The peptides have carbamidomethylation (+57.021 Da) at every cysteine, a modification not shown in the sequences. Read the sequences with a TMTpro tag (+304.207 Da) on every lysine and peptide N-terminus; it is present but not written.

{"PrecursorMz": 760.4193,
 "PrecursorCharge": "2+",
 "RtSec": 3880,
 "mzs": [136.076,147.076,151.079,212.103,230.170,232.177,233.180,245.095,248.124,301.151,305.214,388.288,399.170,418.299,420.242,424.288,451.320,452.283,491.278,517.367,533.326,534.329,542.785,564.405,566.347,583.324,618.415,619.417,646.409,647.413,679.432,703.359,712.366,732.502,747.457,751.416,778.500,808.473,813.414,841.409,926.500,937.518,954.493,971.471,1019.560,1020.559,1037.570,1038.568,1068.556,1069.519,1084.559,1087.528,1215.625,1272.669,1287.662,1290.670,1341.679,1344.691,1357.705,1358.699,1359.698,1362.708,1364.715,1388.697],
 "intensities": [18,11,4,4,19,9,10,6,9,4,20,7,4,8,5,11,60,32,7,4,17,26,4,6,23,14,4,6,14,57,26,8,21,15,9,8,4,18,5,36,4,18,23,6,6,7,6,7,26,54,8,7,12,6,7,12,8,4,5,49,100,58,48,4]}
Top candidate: FMEDIEK (75%); alternatively none of these (25%)
Explained peaks: 451.320: y1; 1069.519: b6; 452.283: b1; 1068.556: y6; 712.366: b3; 305.214: intact tag; 937.518: y5; 808.473: y4; 583.324: b2; 424.288: a1; 751.416: parent-H2O^2

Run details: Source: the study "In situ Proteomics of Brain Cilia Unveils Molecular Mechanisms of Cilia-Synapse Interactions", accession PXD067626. Sample organism: Mus musculus. Recorded for this sample: extract: streptavidin-enriched biotinylated proteins; fraction: fraction 5. Protease used: trypsin. Fragmentation: HCD.